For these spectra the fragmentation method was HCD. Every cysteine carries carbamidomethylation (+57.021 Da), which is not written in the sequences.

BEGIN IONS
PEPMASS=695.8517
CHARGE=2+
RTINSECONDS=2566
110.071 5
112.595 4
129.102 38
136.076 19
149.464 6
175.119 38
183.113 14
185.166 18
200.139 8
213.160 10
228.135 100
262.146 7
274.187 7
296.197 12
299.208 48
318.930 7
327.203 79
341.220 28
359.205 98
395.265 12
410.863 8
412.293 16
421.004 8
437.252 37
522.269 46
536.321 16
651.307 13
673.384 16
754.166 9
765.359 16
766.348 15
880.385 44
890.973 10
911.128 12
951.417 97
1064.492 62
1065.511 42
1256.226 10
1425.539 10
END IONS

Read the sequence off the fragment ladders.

The precursor sits at m/z 695.8517 with charge 2+, so the neutral mass is 1389.689 Da.

Here is the y series, read from the C-terminus and starting from water plus a proton (19.018):
y1 175.119: +156.101 = R
y2 262.146: +87.027 = S
y3 359.205: +97.059 = P
y4 522.269: +163.064 = Y
y5 651.307: +129.038 = E
y6 765.359: +114.052 = N
y7 880.385: +115.026 = D
y8 951.417: +71.032 = A
y9 1064.492: +113.075 = L/I
Step from the final y ion to the whole peptide (MH+): 326.20 = an open gap

For the b series, read from the N-terminus and start from a proton (1.007):
b? 228.135: +227.128 = a gap, perhaps A + R, or L/I + N, or Q + V
b? 327.203: +99.068 = V

The steps fix [gap 227.128]VLADNEYPSR, where a mass stands for residues that they leave open. L stands for leucine or isoleucine, which have the same mass.

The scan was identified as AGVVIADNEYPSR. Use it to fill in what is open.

Gap 227.128 -> AGV (227.127)
Peptide mass: 1389.689 Da (calculated).

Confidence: confident, 99%
Peaks accounted for: {"136.076": "imm Y", "175.119": "y1", "185.166": "int(VI-CO)", "200.139": "a3", "213.160": "int(VI)", "228.135": "b3", "262.146": "y2", "299.208": "a4", "327.203": "b4", "359.205": "y3", "522.269": "y4", "651.307": "y5", "765.359": "y6", "880.385": "y7", "951.417": "y8", "1064.492": "y9"}